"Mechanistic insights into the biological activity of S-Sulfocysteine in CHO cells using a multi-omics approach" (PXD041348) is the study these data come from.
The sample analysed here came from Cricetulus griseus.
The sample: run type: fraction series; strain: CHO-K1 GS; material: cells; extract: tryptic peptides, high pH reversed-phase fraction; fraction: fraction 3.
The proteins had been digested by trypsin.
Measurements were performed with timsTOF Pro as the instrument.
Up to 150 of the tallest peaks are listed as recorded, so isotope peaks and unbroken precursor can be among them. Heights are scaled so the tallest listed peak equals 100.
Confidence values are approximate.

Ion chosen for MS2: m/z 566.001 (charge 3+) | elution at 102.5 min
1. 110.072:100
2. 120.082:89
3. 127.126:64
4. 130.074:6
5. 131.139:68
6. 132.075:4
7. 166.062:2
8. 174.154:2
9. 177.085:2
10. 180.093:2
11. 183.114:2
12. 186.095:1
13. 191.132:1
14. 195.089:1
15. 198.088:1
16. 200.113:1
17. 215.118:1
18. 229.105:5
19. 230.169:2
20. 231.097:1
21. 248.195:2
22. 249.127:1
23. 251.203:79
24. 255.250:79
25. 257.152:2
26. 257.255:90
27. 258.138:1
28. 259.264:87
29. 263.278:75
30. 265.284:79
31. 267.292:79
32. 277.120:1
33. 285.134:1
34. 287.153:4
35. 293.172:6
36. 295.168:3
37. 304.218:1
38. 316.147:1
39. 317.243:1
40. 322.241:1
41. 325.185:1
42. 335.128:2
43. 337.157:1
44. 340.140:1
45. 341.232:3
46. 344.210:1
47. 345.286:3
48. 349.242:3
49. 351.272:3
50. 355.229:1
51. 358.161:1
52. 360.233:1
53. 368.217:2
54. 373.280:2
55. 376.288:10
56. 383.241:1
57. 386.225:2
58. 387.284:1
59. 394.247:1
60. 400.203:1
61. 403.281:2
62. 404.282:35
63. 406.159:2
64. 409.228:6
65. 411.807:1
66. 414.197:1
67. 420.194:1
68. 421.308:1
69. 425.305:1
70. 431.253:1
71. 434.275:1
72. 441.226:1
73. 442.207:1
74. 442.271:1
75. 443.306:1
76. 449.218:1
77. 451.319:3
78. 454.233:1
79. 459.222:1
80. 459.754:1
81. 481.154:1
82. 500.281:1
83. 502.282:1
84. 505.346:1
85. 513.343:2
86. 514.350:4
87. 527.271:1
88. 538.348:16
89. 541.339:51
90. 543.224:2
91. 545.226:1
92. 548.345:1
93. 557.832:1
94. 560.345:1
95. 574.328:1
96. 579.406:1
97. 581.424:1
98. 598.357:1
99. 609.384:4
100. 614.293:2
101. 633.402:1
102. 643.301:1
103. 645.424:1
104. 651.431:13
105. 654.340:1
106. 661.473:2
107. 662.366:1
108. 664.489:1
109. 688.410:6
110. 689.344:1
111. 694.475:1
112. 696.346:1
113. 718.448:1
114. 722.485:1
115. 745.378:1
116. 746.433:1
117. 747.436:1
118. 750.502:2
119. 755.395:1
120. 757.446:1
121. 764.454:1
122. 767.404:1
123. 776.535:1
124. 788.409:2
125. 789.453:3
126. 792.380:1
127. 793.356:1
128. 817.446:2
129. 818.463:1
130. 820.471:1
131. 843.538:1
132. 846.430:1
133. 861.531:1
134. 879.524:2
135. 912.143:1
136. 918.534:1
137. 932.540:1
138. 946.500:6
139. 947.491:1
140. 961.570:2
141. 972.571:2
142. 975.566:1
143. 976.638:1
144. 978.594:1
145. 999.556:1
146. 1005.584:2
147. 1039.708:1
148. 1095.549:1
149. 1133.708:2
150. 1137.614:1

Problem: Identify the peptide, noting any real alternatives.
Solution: [TMTpro]-VHFEEVLSK[TMTpro], probability 99%

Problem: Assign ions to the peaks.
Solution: imm. H = 110.072, imm. F = 120.082, reporter ion = 127.126, reporter ion = 131.139, EEV internal = 358.161, a1 = 376.288, b1 = 404.282, FEE internal = 406.159, b4²⁺ = 409.228, y1 = 451.319, a2 = 513.343, y2 = 538.348, b2 = 541.339, y3 = 651.431, b3 = 688.410, y4 = 750.502, a4 = 789.453, b4 = 817.446, y5-H2O = 861.531, b5 = 946.500

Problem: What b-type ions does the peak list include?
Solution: b1, b2, b3, b4 and b5.

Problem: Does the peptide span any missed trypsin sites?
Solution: No missed cleavages.

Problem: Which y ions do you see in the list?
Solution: y1, y2, y3 and y4.

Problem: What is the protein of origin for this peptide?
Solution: Niban apoptosis regulator 2 (Niban2, A0A8C2M9G1), residues 285 to 293.